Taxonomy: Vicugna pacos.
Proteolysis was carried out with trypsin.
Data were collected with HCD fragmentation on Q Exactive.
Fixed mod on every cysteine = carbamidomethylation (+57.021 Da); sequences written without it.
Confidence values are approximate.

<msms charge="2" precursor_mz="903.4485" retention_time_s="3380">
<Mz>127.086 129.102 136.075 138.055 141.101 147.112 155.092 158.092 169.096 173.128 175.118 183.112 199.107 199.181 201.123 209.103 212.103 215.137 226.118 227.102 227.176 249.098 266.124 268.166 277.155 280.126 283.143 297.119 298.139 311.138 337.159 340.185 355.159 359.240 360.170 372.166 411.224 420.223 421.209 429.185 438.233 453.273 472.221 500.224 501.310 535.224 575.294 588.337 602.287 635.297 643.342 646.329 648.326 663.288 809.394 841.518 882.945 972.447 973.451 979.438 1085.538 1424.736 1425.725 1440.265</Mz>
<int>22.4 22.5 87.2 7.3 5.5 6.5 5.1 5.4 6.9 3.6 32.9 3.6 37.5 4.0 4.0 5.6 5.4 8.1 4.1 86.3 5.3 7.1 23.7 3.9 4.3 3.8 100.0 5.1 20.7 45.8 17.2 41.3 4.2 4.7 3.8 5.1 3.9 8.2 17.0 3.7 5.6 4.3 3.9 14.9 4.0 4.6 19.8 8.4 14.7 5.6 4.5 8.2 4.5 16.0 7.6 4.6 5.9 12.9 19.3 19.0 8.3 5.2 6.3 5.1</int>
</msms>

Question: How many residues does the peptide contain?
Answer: Length: 14 residues.

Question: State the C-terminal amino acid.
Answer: Lysine, written K.

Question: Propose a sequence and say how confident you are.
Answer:
- FYAPELLYYAHQYK - 99%

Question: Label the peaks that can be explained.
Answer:
  129.10 y1-H2O
  136.08 Y immonium
  147.11 y1
  280.13 int(APE-H2O)
  283.14 a2
  298.14 int(APE)
  311.14 b2
  337.16 int(AHQ)
  340.19 int(PEL)
  372.17 int(YAH)
  411.22 int(APEL)
  420.22 y3-H2O
  421.21 y3-NH3
  429.19 int(HQY)
  438.23 y3
  453.27 int(PELL)
  500.22 int(YAHQ)
  575.29 y4
  646.33 y5
  809.39 y6
  972.45 y7
  1085.54 y8

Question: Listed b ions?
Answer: b2.

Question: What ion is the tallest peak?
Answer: The peak at m/z 283.143 comes from a2, that is, the first 2 residues (FY), charge 1+, minus CO.

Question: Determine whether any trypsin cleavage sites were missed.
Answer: Zero missed sites.